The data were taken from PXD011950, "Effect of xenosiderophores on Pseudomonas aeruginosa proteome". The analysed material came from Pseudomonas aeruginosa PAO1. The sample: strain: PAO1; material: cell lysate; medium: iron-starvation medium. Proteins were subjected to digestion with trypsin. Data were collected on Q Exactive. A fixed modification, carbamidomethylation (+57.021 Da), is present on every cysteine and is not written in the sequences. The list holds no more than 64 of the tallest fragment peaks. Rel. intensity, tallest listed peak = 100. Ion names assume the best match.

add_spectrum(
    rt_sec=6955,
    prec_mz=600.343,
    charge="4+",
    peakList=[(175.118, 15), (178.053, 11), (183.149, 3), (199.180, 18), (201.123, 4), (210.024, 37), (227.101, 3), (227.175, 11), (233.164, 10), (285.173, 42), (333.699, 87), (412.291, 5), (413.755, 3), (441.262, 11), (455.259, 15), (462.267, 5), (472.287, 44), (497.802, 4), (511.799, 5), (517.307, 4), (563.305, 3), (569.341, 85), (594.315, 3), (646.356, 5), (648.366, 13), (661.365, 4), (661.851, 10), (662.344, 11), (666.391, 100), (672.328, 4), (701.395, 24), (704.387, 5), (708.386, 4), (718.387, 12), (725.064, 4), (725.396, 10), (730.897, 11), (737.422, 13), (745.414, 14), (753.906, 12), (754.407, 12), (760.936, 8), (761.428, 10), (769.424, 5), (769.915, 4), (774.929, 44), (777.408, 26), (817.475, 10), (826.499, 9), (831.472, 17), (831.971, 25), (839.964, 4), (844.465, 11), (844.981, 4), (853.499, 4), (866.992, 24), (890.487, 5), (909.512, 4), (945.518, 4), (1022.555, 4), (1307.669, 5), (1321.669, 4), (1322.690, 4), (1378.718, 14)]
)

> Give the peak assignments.
y1 at 175.118, a2 at 199.180, SL internal at 201.123, PE internal at 227.101, b2 at 227.175, y5 2+ at 285.173, y6 2+ at 333.699, b4 at 412.291, y4-NH3 at 455.259, y4 at 472.287, y5 at 569.341, y6 at 666.391, b13 2+ at 701.395, b20 3+ at 704.387, y7 at 737.422, b14 2+ at 774.929, b15 2+ at 831.472, b15 2+ M+1 at 831.971, y15 2+ at 839.964, b16 2+ at 866.992, y17 2+ at 945.518, y19 2+ at 1022.555

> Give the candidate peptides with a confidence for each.
LLKGPPNAEVRPEFLAPPPSLR
Match confidence: 99%

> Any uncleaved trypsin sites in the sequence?
Cleavage did not occur after K3; the total is 1.

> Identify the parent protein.
Tetratricopeptide repeat protein (PA4469, Q9HVV0), residues 126 to 147.

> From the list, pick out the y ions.
y1, y4, y5, y6, y7, y15, y17 and y19.